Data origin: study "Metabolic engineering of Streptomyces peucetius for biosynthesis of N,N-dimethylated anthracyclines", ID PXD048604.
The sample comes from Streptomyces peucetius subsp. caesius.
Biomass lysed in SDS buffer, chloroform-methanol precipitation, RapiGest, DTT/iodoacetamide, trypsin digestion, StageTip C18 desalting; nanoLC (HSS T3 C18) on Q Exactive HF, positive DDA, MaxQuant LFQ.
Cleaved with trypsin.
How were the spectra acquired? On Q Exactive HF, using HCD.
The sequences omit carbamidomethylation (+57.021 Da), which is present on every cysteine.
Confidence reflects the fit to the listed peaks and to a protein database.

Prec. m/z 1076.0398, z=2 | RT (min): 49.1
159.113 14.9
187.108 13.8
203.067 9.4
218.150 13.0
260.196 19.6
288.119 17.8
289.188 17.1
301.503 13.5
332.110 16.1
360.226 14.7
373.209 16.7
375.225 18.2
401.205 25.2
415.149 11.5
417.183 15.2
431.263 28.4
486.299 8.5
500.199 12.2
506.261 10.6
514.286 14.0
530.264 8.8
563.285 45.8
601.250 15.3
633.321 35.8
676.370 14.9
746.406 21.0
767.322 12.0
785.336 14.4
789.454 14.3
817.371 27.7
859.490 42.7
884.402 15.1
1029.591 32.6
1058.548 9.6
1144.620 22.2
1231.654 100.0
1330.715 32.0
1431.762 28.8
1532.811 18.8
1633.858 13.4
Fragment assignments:
  159.113 a2
  187.108 b2
  203.067 int(SD)
  218.150 y2
  289.188 y3
  332.110 int(SDE)
  360.226 y4
  431.263 y5
  500.199 b5-H2O
  601.250 b6-H2O
  633.321 y7
  746.406 y8
  859.490 y9
  1029.591 y11
  1144.620 y12
  1231.654 y13
  1330.715 y14
  1431.762 y15
  1532.811 y16
  1633.858 y17
Rank 1: SVSDETTTVSDGILLSDAAAAK (confidence 50%); else SVSDETTTVSDGIILSDAAAAK (confidence 50%)
Leucine and isoleucine cannot be told apart here.
Precursor neutral mass: 2150.065 Da